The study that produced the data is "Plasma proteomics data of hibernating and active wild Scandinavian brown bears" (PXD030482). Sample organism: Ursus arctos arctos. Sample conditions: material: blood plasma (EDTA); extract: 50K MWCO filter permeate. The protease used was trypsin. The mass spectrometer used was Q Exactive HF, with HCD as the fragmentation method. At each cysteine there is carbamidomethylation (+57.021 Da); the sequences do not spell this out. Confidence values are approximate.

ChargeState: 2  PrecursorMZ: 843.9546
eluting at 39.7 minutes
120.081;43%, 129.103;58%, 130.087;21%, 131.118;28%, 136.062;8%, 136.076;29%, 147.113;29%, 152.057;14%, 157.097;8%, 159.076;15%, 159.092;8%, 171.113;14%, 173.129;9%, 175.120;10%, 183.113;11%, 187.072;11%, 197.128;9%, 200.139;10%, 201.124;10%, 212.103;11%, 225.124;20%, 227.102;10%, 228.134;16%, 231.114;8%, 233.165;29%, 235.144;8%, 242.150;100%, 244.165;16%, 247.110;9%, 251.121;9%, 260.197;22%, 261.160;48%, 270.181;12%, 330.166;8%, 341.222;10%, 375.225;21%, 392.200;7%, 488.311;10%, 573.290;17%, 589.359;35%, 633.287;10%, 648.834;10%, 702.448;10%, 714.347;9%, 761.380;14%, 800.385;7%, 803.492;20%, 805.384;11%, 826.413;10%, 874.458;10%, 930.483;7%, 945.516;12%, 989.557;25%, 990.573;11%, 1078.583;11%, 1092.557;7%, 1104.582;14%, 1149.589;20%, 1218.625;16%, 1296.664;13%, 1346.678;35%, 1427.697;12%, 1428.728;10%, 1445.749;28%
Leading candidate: unassigned
Observed mass: 1685.895 Da